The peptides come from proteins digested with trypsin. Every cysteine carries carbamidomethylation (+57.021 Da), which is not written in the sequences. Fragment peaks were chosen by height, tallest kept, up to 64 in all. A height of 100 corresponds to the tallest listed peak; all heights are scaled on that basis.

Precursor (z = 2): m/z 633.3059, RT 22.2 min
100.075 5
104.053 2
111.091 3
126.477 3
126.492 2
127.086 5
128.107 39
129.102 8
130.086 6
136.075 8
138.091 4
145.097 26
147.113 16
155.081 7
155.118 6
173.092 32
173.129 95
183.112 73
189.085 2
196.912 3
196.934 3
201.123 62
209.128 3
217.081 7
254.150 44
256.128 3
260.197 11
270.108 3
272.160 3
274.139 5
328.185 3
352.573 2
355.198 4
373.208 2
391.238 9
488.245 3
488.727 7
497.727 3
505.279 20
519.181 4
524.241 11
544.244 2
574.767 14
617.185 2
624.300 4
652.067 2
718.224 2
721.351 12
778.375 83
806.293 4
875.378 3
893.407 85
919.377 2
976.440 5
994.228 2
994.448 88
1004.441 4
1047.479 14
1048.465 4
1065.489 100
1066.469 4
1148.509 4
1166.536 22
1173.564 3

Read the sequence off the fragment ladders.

The neutral mass calculated from the precursor m/z 633.3059 and charge 2+ is 1264.597 Da.

With water plus a proton (19.018) as the starting point, the y ladder from the C-terminus reads:
y1 147.113: +128.095 = K
y2 260.197: +113.084 = L/I
y3 391.238: +131.041 = M
y4 505.279: +114.041 = N
y6 721.351: +216.072 = a gap that could be D + T, or E + S
y7 778.375: +57.024 = G
y8 893.407: +115.032 = D
y9 994.448: +101.041 = T
y10 1065.489: +71.041 = A
y11 1166.536: +101.047 = T
Going from the last y ion to the whole peptide (MH+): 99.07 = V

The b series goes from the N-terminus, and its starting value is a proton (1.007):
b2 201.123: +200.116 = a gap that could be L/I + S, or T + V
b3 272.160: +71.037 = A
b4 373.208: +101.048 = T
b? 875.378: +502.170 = a stretch of undetermined residues
Remaining mass between the last b ion and MH+ - H2O: 372.22 = a stretch of undetermined residues

Result: VTATDG{216.072}NMLK, incomplete where a mass is shown. Mass does not tell L from I, so L stands for either.

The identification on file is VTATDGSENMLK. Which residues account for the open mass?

216.072 = SE (calculated 216.075)
The whole peptide comes to 1264.597 Da, against 1264.597 measured.

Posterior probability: 99%
Marked peaks: {"104.053": "immonium M", "129.102": "y1-H2O", "130.086": "y1-NH3", "145.097": "int. TA-CO", "147.113": "y1", "155.081": "int. TA-H2O", "173.092": "int. TA", "173.129": "a2", "183.112": "b2-H2O", "201.123": "b2", "217.081": "int. TD", "254.150": "b3-H2O", "256.128": "int. TAT-H2O", "260.197": "y2", "272.160": "b3", "274.139": "int. TAT", "355.198": "b4-H2O", "373.208": "b4", "391.238": "y3", "488.727": "y9-H2O++", "497.727": "y9++", "505.279": "y4", "524.241": "y10-H2O++", "574.767": "y11-H2O++", "624.300": "p-H2O++", "721.351": "y6", "778.375": "y7", "875.378": "b9", "893.407": "y8", "976.440": "y9-H2O", "994.448": "y9", "1047.479": "y10-H2O", "1048.465": "y10-NH3", "1065.489": "y10", "1166.536": "y11"}